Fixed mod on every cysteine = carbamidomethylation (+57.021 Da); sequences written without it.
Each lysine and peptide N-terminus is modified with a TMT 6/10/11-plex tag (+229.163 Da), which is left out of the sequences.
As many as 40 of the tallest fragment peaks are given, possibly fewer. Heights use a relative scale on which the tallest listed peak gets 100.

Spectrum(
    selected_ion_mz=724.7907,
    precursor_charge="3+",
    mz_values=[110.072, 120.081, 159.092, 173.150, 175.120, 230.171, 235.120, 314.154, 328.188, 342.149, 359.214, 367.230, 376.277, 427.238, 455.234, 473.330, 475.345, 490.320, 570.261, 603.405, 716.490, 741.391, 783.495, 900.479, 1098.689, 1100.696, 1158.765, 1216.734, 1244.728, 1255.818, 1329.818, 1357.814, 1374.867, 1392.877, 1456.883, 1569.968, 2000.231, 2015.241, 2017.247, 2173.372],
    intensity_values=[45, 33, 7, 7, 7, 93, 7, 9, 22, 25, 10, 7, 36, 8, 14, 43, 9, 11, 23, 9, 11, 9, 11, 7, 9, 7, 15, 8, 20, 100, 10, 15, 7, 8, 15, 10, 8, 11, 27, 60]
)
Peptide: ETQGIEKLVLINK 99%
Elemental formula: C90[13C]12H177N20[15N]3O27
Precursor mass error: +0.2 ppm
Matched intensity: 31%
Bonds covered: 7 of 12
From protein: Catenin delta-1 (CTNND1, O60716)
Location: 798-810
Taxon: Homo sapiens
Neutral mass: 2171.350 Da
Peak assignments: 230.17 -> tag ion, 359.21 -> b1, 376.28 -> y1, 490.32 -> y2, 603.41 -> y3, 716.49 -> y4, 1216.73 -> a7, 1244.73 -> b7, 1329.82 -> a8, 1357.81 -> b8, 1456.88 -> b9, 1569.97 -> b10

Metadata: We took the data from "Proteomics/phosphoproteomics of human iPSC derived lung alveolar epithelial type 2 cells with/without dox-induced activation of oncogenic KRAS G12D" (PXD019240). Source organism: Homo sapiens. The sample: strain: iPSC line with NKX2-1 GFP and SFTPC tdTomato reporters; material: iPSC-derived alveolar epithelial type 2 cells; genotype: doxycycline-inducible KRAS G12D in AAVS1; extract: whole proteome; tmt mix: doxycycline vs vehicle. Proteins were proteolysed with trypsin. The spectra were recorded on Q Exactive HF-X. The peak lists were processed by MaxQuant, which moves fragments of known charge to their 1+ m/z.